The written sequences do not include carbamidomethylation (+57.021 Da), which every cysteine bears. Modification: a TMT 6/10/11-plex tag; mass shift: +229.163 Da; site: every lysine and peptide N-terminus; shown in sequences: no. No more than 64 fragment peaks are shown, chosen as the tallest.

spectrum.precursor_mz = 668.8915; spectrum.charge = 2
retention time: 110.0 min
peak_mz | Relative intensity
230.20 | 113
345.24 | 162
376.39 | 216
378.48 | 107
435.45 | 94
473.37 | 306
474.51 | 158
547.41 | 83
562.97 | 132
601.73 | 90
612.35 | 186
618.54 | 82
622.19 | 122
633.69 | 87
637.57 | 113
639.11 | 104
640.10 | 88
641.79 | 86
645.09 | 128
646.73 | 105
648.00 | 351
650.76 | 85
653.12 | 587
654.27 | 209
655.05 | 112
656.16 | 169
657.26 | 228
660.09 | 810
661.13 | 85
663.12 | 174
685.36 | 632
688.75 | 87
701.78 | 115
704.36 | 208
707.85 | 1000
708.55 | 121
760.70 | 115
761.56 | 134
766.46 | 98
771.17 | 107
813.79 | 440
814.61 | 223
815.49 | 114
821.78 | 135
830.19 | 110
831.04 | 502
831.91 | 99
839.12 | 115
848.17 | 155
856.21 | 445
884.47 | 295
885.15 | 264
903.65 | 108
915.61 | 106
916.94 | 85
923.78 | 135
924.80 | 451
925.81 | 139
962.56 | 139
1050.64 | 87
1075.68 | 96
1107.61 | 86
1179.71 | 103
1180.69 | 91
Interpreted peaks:
mz,ion
345.24,y6²⁺
648.00,b4
848.17,b6 +LS
830.19,b6-H2O
Match: GFITLSNLSR
Reliability: highly likely
Alternative assignments: none found
Mods: only the fixed ones | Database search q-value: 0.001 | Source protein: Flt3-interacting zinc finger protein 1 (FIZ1, Q96SL8) | Location: 478-487 | Neutral mass: 1335.768 Da | Stretches of unproven order: G1-T4, L5-S6, N7-R10

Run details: Source organism: Homo sapiens. Proteolysis: trypsin. Instrument used: Orbitrap Fusion Lumos. Fragmentation used: CID. MS2 resolution: low (0.5 m/z tolerance).